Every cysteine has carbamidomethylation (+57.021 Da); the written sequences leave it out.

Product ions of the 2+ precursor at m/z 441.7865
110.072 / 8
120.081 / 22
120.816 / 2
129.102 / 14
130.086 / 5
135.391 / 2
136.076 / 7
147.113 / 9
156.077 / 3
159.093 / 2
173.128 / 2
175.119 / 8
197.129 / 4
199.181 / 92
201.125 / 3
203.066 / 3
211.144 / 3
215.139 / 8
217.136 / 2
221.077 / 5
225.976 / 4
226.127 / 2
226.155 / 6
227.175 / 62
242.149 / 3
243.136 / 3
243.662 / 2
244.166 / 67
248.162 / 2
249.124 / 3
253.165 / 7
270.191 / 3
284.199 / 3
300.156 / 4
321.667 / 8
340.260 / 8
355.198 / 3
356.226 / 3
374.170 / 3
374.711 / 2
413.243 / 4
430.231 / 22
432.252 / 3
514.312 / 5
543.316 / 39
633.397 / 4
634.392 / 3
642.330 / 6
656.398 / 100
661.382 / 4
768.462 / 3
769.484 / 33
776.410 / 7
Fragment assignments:
147.11,y1
244.17,y2
430.23,y4
543.32,y5
656.40,y6
769.48,y7
227.18,b2
340.26,b3
129.10,y1-H2O
130.09,y1-NH3
226.16,y2-H2O
355.20,y3-H2O
199.18,a2
284.20,LLG internal
300.16,LGE internal
413.24,LLGE internal
Possible identities:
1) ILLLGEPK, 99%
Modified residues: none; Formula: C42H75N9O11; Matched intensity: 74%; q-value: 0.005; Source protein: Mitochondrial Rho GTPase (RHOT2, A0A8D3APA9); Species: Scophthalmus maximus; Measured neutral mass: 881.558 Da; Residues whose order the peaks leave open: G5-E6

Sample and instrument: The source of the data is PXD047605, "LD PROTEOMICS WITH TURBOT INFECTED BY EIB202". Taxonomy: Scophthalmus maximus. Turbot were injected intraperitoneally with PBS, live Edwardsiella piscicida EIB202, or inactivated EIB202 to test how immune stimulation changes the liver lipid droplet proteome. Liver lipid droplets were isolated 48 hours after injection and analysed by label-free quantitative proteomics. Recorded for this sample: material: liver lipid droplets; time: 48 hours post-injection; treatment: PBS injection (control). Proteins were digested with trypsin. The instrument was Q Exactive HF, and the fragmentation method was HCD.